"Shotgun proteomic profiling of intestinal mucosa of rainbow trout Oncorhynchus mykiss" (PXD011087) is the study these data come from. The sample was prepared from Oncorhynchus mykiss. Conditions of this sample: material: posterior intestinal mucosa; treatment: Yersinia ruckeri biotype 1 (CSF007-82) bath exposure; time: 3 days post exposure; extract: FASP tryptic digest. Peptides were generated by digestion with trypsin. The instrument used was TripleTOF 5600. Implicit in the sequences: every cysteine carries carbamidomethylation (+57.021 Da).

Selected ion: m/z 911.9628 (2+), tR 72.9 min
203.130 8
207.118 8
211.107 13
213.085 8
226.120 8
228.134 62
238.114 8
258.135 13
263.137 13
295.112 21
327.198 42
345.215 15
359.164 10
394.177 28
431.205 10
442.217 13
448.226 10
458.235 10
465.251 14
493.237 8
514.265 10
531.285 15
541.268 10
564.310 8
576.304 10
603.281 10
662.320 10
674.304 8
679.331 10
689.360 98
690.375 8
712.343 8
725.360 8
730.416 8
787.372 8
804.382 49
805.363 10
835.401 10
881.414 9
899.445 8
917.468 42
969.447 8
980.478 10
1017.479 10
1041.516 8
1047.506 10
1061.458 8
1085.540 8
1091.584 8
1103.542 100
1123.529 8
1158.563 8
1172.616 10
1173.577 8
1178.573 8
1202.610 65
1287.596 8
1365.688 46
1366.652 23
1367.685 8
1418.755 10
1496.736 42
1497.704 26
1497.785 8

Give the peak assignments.
531.29 → y5
689.36 → y7 +GT
804.38 → y8 +D
917.47 → y9 +I
1103.54 → y10 +W
1202.61 → y11 +V
1365.69 → y12 +Y
1496.74 → y13 +M
228.13 → b2 +VQ
327.20 → b3 +V
458.24 → b4 +M
514.27 → y5-NH3
394.18 → y8-NH3++
899.45 → y9-H2O
1085.54 → y10-H2O
211.11 → b2-NH3
1173.58 → b10-H2O
263.14 → internal YV
295.11 → internal MY

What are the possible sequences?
{"VQVMYVWIDGTGEGLR": "99%"}

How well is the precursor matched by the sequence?
m/z (calc) = 911.9615; error = +1.5 ppm.

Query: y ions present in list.
y5, y7, y8, y9, y10, y11, y12 and y13.